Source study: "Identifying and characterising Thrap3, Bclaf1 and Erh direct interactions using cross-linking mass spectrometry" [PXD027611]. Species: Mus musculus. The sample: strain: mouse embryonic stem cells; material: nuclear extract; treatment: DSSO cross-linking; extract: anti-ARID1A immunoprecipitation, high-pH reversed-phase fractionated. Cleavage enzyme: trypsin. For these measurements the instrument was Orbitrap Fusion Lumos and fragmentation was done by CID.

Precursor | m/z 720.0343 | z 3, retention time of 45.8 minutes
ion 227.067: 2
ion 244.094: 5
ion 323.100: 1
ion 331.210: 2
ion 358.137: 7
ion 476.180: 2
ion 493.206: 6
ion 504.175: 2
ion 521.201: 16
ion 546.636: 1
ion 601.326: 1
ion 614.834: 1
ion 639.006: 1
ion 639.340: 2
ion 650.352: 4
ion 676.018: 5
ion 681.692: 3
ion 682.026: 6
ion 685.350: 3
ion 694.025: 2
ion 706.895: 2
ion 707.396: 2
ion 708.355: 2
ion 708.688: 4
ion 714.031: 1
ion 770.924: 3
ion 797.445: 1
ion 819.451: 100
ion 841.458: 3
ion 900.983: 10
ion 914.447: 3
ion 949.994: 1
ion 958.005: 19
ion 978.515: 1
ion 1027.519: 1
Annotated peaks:
ion	m/z
y(2) +K(fo)R	331.210
y(7)	841.458
y(8) +H	978.515
y(10)++ +IH	614.834
y(11)++ +A	650.352
y(12)++ +I	706.895
y(14)++ +GA	770.924
y(15)++ +P	819.451
y(16)++ +Y	900.983
y(17)++ +N	958.005
y(17)+++	639.006
y(18)+++ +Q	681.692
b(2) +DQ	244.094
b(3) +N	358.137
b(4) +Y	521.201
b(17)++	914.447
b(2)-NH3	227.067
b(4)-NH3	504.175
a(4)	493.206
parent-H2O+++	714.031
y(17)+++ isotope	639.340
y(18)+++ isotope	682.026
y(12)++ isotope	707.396
Sequence: DQNYPGAIAIHHPNVAEK(fo)R, 0.85
PTMs: formylation on K18
Calculated mass: 2157.0715 Da
Precursor mass error: +4.4 ppm
Intensity explained: 89%
Organism: Achromobacter lyticus
Neutral mass: 2157.081 Da
Residues whose order the peaks leave open: G6-A7, I10-H11, P13-E17, K18-R19